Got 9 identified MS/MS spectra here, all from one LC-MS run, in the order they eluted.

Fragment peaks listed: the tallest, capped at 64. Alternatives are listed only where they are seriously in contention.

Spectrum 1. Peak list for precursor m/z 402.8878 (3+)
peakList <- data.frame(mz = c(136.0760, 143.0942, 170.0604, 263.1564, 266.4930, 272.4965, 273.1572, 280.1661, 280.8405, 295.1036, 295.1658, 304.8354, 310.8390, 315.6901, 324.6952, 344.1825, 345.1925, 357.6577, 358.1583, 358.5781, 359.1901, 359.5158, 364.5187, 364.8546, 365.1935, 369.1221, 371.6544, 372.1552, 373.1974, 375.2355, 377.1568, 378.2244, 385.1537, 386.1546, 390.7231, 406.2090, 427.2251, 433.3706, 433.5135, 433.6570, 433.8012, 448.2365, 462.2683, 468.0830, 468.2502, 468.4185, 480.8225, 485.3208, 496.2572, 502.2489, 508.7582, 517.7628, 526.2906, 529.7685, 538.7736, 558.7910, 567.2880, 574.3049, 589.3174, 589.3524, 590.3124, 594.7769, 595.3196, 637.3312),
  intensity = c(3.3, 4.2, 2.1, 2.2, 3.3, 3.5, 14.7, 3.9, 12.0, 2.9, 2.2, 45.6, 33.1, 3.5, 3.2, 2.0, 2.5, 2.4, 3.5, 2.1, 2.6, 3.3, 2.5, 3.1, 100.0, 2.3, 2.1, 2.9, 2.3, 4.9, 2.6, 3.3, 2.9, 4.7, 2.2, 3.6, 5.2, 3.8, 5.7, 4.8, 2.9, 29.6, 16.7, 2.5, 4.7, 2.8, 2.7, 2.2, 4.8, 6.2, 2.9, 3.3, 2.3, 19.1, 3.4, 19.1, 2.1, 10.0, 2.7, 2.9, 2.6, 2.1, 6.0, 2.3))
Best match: RRAWARDYL (strong)
Ion assignments:
295.1658  y(2) +YL
637.3312  y(5) +ARD
390.7231  b(6)-NH3^2+
448.2365  b(7)-NH3^2+
529.7685  b(8)-NH3^2+
136.0760  Y immonium

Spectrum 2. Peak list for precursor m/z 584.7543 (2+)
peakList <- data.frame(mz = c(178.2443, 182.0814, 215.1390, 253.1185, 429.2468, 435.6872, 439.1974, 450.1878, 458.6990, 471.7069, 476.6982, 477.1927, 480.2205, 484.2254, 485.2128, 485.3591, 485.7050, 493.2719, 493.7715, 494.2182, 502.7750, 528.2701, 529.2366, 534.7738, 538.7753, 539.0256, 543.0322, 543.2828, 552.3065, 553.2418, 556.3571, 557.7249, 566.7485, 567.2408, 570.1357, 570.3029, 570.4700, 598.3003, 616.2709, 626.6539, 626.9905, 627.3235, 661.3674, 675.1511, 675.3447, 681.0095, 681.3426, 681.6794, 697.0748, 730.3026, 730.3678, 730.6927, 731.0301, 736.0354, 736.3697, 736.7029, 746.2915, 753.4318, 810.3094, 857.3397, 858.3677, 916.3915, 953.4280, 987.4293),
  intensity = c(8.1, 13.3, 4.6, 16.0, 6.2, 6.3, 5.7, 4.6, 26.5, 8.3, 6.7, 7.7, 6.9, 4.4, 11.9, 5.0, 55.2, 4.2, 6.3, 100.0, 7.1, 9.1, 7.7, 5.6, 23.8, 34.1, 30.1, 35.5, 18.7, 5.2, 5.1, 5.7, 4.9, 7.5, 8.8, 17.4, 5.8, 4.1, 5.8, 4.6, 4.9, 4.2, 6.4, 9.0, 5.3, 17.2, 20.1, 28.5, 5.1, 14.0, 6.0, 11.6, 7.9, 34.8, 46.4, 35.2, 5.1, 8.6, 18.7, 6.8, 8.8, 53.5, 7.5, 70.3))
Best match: RENESNWAY (very strong)
Ion assignments:
182.0814  y(1) +Y
253.1185  y(2) +A
439.1974  y(3) +W
553.2418  y(4) +N
529.2366  b(4)
616.2709  b(5) +S
916.3915  b(7) +NW
458.6990  b(7)^2+
987.4293  b(8) +A
494.2182  b(8)^2+
450.1878  b(7)-NH3^2+
485.2128  b(8)-H2O^2+
485.7050  b(8)-NH3^2+

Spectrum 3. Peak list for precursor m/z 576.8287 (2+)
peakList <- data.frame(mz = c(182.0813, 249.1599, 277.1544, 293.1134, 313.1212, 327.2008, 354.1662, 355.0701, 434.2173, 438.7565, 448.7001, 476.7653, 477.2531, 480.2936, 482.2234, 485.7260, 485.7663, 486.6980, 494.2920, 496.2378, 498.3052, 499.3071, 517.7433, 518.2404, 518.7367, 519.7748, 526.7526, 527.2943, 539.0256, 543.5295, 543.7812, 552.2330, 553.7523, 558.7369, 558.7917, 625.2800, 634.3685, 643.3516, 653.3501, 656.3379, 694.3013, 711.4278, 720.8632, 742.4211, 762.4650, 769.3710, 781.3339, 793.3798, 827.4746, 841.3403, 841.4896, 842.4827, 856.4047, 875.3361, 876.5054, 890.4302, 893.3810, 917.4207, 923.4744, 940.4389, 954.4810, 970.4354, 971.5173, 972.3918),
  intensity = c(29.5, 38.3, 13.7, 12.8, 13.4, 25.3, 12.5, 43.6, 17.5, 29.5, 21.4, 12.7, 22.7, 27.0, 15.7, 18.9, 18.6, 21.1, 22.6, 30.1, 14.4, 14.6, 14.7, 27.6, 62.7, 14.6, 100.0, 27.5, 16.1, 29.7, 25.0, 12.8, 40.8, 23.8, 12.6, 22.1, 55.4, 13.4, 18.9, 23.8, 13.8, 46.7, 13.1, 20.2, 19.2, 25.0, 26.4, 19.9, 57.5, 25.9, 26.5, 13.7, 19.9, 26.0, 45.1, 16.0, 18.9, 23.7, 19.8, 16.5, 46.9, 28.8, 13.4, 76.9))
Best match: YLNKARQLF (strong)
Ion assignments:
634.3685  y(5)
762.4650  y(6) +K
876.5054  y(7) +N
438.7565  y(7)^2+
277.1544  b(2) +YL
494.2920  b(8)^2+
249.1599  a(2)

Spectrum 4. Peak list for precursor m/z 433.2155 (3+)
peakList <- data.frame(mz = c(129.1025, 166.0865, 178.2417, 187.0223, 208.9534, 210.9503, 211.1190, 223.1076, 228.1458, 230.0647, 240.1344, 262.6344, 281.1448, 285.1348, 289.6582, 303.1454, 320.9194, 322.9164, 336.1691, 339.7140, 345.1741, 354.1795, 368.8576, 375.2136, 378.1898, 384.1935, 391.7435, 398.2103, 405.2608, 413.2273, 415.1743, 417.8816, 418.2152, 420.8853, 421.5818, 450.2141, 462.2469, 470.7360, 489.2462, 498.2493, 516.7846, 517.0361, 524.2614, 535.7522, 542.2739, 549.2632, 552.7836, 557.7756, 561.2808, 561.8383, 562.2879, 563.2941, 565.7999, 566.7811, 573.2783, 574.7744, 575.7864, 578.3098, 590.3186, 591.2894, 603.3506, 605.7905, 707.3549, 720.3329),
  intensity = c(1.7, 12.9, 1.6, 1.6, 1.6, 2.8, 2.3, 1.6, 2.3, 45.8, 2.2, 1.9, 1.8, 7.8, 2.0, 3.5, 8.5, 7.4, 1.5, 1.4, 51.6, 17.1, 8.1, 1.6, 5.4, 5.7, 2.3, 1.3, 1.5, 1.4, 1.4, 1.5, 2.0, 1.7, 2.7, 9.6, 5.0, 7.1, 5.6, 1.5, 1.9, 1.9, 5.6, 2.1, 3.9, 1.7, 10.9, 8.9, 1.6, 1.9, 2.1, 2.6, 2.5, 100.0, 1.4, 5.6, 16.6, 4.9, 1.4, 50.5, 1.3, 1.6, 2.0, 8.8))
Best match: ARFSEEKFHF (very strong)
Ion assignments:
166.0865  y(1) +F
303.1454  y(2) +H
450.2141  y(3) +F
578.3098  y(4) +K
289.6582  y(4)^2+
707.3549  y(5) +E
354.1795  y(5)^2+
535.7522  y(8)^2+ +FSE
228.1458  b(2) +AR
375.2136  b(3) +F
462.2469  b(4) +S
591.2894  b(5) +E
720.3329  b(6) +E
498.2493  b(8)^2+ +KF
566.7811  b(9)^2+ +H
285.1348  y(2)-H2O
561.2808  y(4)-NH3
281.1448  y(4)-NH3^2+
345.1741  y(5)-H2O^2+
211.1190  b(2)-NH3
573.2783  b(5)-H2O
489.2462  b(8)-H2O^2+
557.7756  b(9)-H2O^2+
563.2941  a(5)
413.2273  int(KFH)
542.2739  int(EKFH)

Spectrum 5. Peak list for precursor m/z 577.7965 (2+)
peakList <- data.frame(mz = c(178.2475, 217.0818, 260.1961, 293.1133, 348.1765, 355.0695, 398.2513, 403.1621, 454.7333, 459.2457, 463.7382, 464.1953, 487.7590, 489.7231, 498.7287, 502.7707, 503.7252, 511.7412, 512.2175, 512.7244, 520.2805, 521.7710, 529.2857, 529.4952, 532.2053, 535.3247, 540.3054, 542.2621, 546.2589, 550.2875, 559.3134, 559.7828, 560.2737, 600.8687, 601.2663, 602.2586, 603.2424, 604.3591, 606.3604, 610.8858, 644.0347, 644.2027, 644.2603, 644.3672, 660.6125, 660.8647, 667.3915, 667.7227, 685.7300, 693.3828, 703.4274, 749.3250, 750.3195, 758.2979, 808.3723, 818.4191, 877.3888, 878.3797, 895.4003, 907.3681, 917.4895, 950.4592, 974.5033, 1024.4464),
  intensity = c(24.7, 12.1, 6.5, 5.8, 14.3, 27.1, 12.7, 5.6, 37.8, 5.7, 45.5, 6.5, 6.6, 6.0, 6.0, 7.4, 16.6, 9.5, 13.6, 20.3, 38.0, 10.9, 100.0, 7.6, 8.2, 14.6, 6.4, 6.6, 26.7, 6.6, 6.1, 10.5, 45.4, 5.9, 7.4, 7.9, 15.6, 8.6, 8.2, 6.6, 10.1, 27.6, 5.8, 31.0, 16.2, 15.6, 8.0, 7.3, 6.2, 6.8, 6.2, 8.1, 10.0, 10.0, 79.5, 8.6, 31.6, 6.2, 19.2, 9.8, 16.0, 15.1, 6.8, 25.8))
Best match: QYQEAFQKL (strong)
Ion assignments:
260.1961  y(2) +KL
535.3247  y(4) +FQ
606.3604  y(5) +A
895.4003  b(7)
403.1621  b(3)-NH3
532.2053  b(4)-NH3
602.2586  b(5)-H2O
603.2424  b(5)-NH3
749.3250  b(6)-H2O
750.3195  b(6)-NH3
877.3888  b(7)-H2O
878.3797  b(7)-NH3
503.7252  b(8)-NH3^2+

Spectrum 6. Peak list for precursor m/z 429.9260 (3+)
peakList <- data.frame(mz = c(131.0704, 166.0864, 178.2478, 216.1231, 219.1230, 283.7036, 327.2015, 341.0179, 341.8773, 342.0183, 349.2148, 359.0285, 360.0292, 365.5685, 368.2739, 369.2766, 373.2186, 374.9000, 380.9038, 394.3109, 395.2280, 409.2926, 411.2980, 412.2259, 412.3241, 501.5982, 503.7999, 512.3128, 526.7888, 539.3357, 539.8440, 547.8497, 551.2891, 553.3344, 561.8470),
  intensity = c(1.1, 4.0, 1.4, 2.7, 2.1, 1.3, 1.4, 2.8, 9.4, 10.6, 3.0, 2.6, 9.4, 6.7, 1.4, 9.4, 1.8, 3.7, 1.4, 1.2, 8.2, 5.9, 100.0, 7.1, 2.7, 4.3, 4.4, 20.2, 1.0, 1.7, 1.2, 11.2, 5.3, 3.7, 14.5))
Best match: RRIRDVINVF (strong)
Ion assignments:
166.0864  y(1) +F
349.2148  b(5)^2+
512.3128  b(8)^2+ +VIN
561.8470  b(9)^2+ +V
503.7999  b(8)-NH3^2+
553.3344  b(9)-NH3^2+

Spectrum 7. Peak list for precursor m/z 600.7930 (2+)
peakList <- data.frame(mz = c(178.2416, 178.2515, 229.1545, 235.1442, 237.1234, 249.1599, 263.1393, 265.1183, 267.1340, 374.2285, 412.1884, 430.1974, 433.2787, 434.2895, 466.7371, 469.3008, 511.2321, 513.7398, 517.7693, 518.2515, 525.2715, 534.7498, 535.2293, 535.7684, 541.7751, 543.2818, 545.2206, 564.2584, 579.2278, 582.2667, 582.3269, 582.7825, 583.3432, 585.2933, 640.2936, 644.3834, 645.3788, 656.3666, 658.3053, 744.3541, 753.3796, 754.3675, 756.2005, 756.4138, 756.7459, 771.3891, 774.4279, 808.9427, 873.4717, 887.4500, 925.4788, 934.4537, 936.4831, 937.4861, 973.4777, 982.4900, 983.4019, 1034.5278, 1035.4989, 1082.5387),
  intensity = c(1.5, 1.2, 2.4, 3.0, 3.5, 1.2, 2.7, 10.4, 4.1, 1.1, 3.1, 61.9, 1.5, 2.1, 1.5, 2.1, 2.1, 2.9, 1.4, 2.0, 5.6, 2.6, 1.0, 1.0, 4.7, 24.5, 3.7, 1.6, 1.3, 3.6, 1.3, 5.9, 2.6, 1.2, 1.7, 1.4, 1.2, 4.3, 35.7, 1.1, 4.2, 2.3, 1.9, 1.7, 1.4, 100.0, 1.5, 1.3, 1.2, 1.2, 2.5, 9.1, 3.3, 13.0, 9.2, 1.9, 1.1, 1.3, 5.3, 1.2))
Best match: AESQELIYTF (very strong)
Ion assignments:
267.1340  y(2) +TF
430.1974  y(3) +Y
543.2818  y(4) +I
656.3666  y(5) +L
545.2206  b(5)
658.3053  b(6) +L
771.3891  b(7) +I
934.4537  b(8) +Y
1035.4989  b(9) +T
412.1884  y(3)-H2O
525.2715  y(4)-H2O
982.4900  y(8)-H2O
640.2936  b(6)-H2O
753.3796  b(7)-H2O
754.3675  b(7)-NH3
237.1234  int(YT-CO)
265.1183  int(YT)

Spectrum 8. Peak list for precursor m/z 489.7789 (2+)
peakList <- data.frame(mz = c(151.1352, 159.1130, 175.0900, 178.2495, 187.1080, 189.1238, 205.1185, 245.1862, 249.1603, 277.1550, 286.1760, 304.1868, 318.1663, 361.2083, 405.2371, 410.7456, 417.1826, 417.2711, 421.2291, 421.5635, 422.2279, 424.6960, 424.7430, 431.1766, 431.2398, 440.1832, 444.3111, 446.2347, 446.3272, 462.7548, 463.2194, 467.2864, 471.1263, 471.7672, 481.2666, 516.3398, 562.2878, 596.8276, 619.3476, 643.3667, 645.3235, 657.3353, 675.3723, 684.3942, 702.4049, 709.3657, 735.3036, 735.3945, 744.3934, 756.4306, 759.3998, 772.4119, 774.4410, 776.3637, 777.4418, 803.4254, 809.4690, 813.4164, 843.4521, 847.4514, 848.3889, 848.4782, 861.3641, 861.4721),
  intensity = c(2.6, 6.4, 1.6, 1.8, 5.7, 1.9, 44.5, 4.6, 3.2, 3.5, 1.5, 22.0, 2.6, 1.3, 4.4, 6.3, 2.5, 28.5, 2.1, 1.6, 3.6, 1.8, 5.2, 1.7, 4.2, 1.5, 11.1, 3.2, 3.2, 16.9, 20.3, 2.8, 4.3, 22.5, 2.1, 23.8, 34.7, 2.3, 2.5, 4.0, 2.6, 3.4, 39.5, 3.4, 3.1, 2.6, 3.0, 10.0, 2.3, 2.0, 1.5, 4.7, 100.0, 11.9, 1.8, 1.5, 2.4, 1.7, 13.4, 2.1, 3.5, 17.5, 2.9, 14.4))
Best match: YIGEVLVSV (very strong)
Ion assignments:
205.1185  y(2) +SV
304.1868  y(3) +V
417.2711  y(4) +L
516.3398  y(5) +V
702.4049  y(7) +GE
277.1550  b(2) +YI
463.2194  b(4) +GE
562.2878  b(5) +V
675.3723  b(6) +L
774.4410  b(7) +V
861.4721  b(8) +S
187.1080  y(2)-H2O
286.1760  y(3)-H2O
684.3942  y(7)-H2O
756.4306  b(7)-H2O
249.1603  a(2)
481.2666  precursor-NH3^2+

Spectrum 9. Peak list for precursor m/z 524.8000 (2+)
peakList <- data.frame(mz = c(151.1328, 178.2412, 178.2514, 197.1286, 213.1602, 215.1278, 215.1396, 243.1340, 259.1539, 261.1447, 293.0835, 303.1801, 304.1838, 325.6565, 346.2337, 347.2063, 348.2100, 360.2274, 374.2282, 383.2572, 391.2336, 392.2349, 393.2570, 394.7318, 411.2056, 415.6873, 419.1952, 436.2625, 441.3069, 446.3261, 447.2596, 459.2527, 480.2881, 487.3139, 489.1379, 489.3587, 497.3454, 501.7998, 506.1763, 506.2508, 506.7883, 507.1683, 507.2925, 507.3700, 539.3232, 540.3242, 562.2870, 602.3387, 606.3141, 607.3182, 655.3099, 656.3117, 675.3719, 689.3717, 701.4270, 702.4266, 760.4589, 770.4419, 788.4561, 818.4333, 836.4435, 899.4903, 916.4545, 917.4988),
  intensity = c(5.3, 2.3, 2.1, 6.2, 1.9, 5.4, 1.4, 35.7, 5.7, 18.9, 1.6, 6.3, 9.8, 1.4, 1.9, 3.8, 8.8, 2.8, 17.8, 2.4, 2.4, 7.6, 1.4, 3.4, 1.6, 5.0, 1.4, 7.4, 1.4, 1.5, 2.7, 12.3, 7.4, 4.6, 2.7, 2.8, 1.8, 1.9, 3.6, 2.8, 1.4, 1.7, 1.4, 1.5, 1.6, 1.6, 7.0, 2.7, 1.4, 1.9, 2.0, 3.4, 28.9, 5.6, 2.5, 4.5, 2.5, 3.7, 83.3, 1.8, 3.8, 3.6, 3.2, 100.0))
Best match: VLFSDLIEL (very strong)
Ion assignments:
261.1447  y(2) +EL
374.2282  y(3) +I
487.3139  y(4) +L
602.3387  y(5) +D
689.3717  y(6) +S
836.4435  y(7) +F
213.1602  b(2) +VL
360.2274  b(3) +F
447.2596  b(4) +S
562.2870  b(5) +D
675.3719  b(6) +L
788.4561  b(7) +I
917.4988  b(8) +E
243.1340  y(2)-H2O
818.4333  y(7)-H2O
770.4419  b(7)-H2O
899.4903  b(8)-H2O
760.4589  a(7)

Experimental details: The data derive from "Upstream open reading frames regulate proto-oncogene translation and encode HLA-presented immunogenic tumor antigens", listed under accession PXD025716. The analysed material came from Homo sapiens. Sample details: material: CD34-enriched hematopoietic progenitor cells from mobilized blood; clinical group: benign (no hematological malignancy); extract: HLA class I peptides (W6/32 immunoaffinity); method: nano-LC-MS/MS, Orbitrap Fusion Lumos, CID, positive. Protease: none. Fragmentation mode: CID.